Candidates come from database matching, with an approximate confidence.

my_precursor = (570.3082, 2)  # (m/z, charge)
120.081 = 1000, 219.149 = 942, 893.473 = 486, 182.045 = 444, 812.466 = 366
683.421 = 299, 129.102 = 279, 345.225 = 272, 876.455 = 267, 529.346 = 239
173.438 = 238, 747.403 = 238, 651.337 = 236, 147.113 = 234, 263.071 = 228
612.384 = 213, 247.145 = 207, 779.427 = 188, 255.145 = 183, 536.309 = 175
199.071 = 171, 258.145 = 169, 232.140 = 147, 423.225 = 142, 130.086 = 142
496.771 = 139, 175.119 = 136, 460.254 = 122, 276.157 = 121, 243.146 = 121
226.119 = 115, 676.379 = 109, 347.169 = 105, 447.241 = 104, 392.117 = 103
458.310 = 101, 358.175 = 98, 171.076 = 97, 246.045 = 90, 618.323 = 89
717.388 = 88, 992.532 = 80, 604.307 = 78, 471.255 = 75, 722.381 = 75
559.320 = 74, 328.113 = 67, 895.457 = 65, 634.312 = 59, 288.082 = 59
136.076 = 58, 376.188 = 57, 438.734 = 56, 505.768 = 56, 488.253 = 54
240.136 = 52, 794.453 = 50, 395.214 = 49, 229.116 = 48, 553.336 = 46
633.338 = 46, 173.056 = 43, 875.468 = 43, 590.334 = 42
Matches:
1) FVNKDLFEK, probability 0.99
Molecular formula: C54H82N12O15; Explained intensity: 54%; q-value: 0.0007; From protein: N-acetyl sugar amidotransferase (HMPREF0397_1941, D5RFF6); Organism: Fusobacterium nucleatum
Annotated peaks:
120.081 = 1000 <immonium F>, 219.149 = 942 <a2>, 893.473 = 486 <y7>, 182.045 = 444 <?>, 812.466 = 366 <?>
683.421 = 299 <?>, 129.102 = 279 <y1-H2O>, 345.225 = 272 <?>, 876.455 = 267 <y7-NH3>, 529.346 = 239 <?>
173.438 = 238 <?>, 747.403 = 238 <?>, 651.337 = 236 <y5>, 147.113 = 234 <y1>, 263.071 = 228 <?>
612.384 = 213 <?>, 247.145 = 207 <b2>, 779.427 = 188 <y6>, 255.145 = 183 <?>, 536.309 = 175 <y4>
199.071 = 171 <?>, 258.145 = 169 <y2-H2O>, 232.140 = 147 <?>, 423.225 = 142 <y3>, 130.086 = 142 <y1-NH3>
496.771 = 139 <y8(2+)>, 175.119 = 136 <?>, 460.254 = 122 <?>, 276.157 = 121 <y2>, 243.146 = 121 <internal-NK>
226.119 = 115 <?>, 676.379 = 109 <?>, 347.169 = 105 <?>, 447.241 = 104 <y7(2+)>, 392.117 = 103 <?>
458.310 = 101 <?>, 358.175 = 98 <internal-NKD>, 171.076 = 97 <?>, 246.045 = 90 <?>, 618.323 = 89 <?>
717.388 = 88 <b6>, 992.532 = 80 <y8>, 604.307 = 78 <b5>, 471.255 = 75 <internal-NKDL>, 722.381 = 75 <?>
559.320 = 74 <?>, 328.113 = 67 <?>, 895.457 = 65 <?>, 634.312 = 59 <y5-NH3>, 288.082 = 59 <?>
136.076 = 58 <?>, 376.188 = 57 <internal-DLF>, 438.734 = 56 <y7-NH3(2+)>, 505.768 = 56 <?>, 488.253 = 54 <b8-H2O(2+)>
240.136 = 52 <?>, 794.453 = 50 <?>, 395.214 = 49 <?>, 229.116 = 48 <internal-DL>, 553.336 = 46 <?>
633.338 = 46 <?>, 173.056 = 43 <?>, 875.468 = 43 <y7-H2O>, 590.334 = 42 <?>

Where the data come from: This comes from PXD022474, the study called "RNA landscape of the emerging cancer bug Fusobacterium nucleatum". Sample source (organism): Fusobacterium nucleatum subsp. nucleatum ATCC 23726. The sample: strain: ATCC 23726. The digestion used trypsin. Precursors were fragmented using HCD; instrument: Orbitrap Fusion.